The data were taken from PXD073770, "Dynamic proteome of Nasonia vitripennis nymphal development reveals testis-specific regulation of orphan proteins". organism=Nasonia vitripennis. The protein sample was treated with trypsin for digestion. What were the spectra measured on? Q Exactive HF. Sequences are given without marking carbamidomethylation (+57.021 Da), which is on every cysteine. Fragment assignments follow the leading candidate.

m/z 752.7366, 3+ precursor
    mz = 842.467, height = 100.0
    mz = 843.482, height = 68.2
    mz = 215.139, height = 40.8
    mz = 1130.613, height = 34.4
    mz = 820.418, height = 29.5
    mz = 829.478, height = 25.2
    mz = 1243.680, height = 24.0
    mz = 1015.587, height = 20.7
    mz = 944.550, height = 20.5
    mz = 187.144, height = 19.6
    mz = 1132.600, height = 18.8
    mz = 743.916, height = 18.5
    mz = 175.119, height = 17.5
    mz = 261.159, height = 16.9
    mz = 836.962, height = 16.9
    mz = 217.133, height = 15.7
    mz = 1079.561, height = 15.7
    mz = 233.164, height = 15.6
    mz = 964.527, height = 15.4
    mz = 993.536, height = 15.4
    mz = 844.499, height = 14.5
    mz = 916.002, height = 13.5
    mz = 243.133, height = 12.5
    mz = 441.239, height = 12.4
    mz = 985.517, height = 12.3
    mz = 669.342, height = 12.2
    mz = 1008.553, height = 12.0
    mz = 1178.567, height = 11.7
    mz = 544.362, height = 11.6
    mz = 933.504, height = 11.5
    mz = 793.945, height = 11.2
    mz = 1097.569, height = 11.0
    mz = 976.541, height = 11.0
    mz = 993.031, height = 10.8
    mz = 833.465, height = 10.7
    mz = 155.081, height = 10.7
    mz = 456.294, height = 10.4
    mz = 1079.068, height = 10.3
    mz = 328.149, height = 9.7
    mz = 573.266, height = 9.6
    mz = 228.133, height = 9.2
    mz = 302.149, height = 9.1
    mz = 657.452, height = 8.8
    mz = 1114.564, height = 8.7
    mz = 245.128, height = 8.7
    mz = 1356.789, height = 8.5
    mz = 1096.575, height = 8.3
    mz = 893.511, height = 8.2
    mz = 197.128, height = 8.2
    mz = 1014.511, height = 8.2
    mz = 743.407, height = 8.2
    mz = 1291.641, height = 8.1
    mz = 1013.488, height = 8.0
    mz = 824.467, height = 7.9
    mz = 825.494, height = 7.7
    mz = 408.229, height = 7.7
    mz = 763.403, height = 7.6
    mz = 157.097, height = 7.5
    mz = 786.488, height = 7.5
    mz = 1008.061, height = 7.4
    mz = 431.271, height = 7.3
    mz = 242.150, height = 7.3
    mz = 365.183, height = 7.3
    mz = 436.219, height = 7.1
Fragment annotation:
ion	m/z
y1 +R	175.119
y3 +QK	431.271
y4 +L	544.362
y5 +I	657.452
y6 +E	786.488
y8 +TG	944.550
y9 +A	1015.587
y10 +D	1130.613
y11 +L	1243.680
y12 +L	1356.789
y13²⁺ +E	743.407
y14²⁺ +T	793.945
y15²⁺ +P	842.467
y16²⁺ +F	916.002
y17²⁺ +P	964.527
y18²⁺ +G	993.031
y20²⁺ +GD	1079.068
b2 +VG	157.097
b6	573.266
b10	1013.488
y7-H2O	825.494
y15-H2O²⁺	833.465
internal GPF	302.149
internal PTE	328.149
internal PTELLD	669.342
y18²⁺ 13C	993.536
y20²⁺ 13C	1079.561
Candidate sequences:
#1 VGDGPFPTELLDATGEILQKR, probability 99%
Modified residues: none
Elemental formula: C100H162N26O33
Theoretical neutral mass: 2255.1798 Da
Precursor mass error: +3.6 ppm
Share of listed intensity explained: 45%
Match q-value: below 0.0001
From protein: Adenylosuccinate synthetase (100116750, A0A7M7G2D9)
Location: 304-324
Species: Nasonia vitripennis